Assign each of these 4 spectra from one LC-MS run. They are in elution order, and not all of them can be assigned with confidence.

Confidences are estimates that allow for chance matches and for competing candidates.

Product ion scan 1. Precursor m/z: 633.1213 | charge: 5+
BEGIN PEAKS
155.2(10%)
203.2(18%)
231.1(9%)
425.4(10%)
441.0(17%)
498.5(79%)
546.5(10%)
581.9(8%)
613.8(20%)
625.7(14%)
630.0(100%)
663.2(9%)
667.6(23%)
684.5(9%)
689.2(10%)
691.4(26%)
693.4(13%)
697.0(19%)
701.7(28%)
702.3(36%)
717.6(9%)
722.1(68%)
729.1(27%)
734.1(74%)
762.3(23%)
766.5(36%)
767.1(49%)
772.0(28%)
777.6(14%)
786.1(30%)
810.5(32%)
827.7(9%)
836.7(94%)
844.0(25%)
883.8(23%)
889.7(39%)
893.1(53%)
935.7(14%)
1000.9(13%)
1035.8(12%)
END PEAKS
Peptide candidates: unidentified

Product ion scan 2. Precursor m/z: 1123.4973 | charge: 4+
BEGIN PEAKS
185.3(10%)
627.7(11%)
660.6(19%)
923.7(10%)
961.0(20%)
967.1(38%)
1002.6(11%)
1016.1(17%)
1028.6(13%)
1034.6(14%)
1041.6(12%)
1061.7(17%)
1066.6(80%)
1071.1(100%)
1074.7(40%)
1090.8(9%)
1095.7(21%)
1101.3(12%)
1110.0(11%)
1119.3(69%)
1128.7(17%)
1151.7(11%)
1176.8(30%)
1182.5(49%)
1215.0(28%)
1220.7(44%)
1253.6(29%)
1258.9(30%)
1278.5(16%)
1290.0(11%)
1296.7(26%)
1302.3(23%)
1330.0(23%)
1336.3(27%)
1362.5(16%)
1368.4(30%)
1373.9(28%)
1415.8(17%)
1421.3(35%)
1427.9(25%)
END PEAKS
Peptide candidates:
  LVC[Carbamidomethyl]NTEDDC[Carbamidomethyl]GDLSDEAEC[Carbamidomethyl]ENERPPPC[Carbamidomethyl]RDRIIDVSELGR, probability 0.70
  something unlisted, probability 0.30
Explained peaks:
ion	m/z
p-H2O(4+)	1119.3
y(30)(3+)	1182.5
y(31)(3+)	1220.7
y(35)(3+)	1373.9
y(33)(3+)	1302.3
y(6)	660.6
y(28)(3+)	1110.0
y(23)(3+)	923.7

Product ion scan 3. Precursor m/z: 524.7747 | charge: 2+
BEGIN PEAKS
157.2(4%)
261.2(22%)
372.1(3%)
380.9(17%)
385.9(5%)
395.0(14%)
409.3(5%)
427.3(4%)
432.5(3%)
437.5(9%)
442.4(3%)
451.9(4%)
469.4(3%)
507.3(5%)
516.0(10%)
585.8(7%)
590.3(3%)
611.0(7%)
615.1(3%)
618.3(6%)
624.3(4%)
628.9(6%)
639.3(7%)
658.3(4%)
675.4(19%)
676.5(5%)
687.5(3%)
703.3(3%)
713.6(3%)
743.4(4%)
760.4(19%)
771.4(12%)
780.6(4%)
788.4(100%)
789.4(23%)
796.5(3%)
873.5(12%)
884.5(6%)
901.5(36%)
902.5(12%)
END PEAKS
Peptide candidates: unidentified

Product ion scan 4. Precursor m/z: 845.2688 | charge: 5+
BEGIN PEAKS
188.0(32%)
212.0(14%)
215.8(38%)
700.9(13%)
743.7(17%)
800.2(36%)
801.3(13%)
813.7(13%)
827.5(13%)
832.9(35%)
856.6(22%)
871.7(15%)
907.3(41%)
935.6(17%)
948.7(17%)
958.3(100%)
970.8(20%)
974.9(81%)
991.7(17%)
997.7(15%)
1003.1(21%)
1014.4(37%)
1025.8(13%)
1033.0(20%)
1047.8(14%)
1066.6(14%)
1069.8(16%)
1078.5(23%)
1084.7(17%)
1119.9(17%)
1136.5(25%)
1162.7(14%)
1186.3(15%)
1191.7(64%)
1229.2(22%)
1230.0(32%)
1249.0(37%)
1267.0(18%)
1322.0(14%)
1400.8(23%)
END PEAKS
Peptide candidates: no confident match

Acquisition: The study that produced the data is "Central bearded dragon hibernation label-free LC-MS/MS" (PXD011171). Organism: Pogona vitticeps. The peptides come from proteins digested with trypsin. Instrument: Orbitrap Fusion Lumos. Fragment masses are of low resolution, good to about 0.5 m/z.